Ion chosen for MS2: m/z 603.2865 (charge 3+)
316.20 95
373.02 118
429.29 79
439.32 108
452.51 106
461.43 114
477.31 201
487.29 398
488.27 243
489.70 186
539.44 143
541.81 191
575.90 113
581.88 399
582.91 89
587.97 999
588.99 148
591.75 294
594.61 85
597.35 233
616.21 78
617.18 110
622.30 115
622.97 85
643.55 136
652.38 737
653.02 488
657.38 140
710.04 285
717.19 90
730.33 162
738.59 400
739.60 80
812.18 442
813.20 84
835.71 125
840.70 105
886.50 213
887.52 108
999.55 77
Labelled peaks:
- 477.31: y4
- 439.32: y7^2 +RED
- 489.70: y8^2 +T
- 539.44: y9^2 +V
- 587.97: y10^2 +P
- 652.38: y11^2 +E
- 738.59: y13^2 +GD
- 812.18: y14^2 +F
- 541.81: y14^3
- 840.70: y15^2 +G
- 429.29: y11-18^3
- 316.20: b3-17
- 487.29: b5-18
- 616.21: b6-18
- 617.18: b6-17
- 657.38: b12-18^2
- 710.04: y12^2 or b13^2
- 597.35: prec-18^3
Best hit: QGFGDEPVTREDSNTR, high
Mods: none
Elemental formula: C73H114N24O30
Theoretical neutral mass: 1806.8133 Da
Mass error: +13.5 ppm
Intensity explained: 59%
Bonds covered: 9 of 15
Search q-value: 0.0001
Order not shown by the fragments: G4-D5, R10-D12, S13-R16

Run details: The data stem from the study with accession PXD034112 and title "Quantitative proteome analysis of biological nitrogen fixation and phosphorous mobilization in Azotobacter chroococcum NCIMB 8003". Experimental condition: organism: Azotobacter chroococcum; strain: NCIMB 8003; material: cells. Enzyme used for proteolysis: trypsin. Which instrument and fragmentation? Orbitrap Fusion and CID. MS2 resolution: low (0.5 m/z tolerance).